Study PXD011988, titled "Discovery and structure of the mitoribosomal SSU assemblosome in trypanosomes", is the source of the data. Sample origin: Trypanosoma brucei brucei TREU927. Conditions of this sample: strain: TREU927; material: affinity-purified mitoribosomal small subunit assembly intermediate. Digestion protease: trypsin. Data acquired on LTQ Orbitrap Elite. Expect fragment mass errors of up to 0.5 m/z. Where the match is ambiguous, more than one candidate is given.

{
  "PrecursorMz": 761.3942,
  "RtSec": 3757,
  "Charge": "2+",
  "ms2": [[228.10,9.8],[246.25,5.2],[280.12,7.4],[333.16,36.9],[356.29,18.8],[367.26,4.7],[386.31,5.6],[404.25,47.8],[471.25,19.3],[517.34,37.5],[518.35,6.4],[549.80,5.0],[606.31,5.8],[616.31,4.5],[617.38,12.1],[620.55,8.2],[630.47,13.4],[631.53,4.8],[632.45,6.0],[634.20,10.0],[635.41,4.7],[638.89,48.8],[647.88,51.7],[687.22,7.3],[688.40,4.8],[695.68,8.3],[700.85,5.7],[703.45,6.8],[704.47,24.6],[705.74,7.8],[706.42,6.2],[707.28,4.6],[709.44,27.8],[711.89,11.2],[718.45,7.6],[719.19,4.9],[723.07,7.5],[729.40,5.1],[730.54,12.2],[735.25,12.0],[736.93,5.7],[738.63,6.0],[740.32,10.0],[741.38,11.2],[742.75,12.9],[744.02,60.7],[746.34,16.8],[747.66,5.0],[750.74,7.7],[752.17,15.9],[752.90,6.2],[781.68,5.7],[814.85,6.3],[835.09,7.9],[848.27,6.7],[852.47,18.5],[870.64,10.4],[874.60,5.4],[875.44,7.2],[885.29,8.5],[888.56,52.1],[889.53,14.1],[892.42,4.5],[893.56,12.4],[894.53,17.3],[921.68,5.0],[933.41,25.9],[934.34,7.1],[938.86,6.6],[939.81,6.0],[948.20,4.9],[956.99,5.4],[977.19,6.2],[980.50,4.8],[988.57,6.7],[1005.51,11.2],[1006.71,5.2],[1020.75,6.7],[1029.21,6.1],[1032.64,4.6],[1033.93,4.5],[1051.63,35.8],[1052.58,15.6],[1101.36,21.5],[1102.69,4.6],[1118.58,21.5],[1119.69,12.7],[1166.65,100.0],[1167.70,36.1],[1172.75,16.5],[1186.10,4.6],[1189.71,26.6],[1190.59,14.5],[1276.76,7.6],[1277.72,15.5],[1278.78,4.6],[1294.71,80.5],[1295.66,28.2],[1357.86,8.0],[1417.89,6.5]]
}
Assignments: 246.25 [y2] | 333.16 [y3] | 404.25 [y4] | 517.34 [y5] | 630.47 [y6] | 888.56 [y8] | 1051.63 [y9] | 1166.65 [y10] | 1294.71 [y11] | 647.88 [y11++] | 704.47 [y12++] | 228.10 [b2] | 356.29 [b3] | 471.25 [b4] | 634.20 [b5] | 892.42 [b7] | 1005.51 [b8] | 1118.58 [b9] | 1189.71 [b10] | 386.31 [y4-H2O] | 870.64 [y8-H2O] | 1277.72 [y11-NH3] | 616.31 [b5-H2O] | 617.38 [b5-NH3] | 746.34 [b6-NH3] | 875.44 [b7-NH3] | 988.57 [b8-NH3] | 1357.86 [b12-H2O] | 606.31 [a5] | 518.35 [y5 iso1] | 631.53 [y6 iso1] | 889.53 [y8 iso1] | 1052.58 [y9 iso1] | 1119.69 [b9 iso1] | 1167.70 [y10 iso1] | 1190.59 [b10 iso1] | 1278.78 [y11-NH3 iso1] | 1295.66 [y11 iso1]
Ranked matches: {"NLQDYEELLASVK": "99%"}
Modified residues: none | Chemical formula: C67H108N16O24 | Precursor error: +1.1 ppm | Intensity explained: 58% | Backbone bonds with an ion: 10 of 12 | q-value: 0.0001 | Taxon: Trypanosoma brucei | Order not shown by the fragments: V12-K13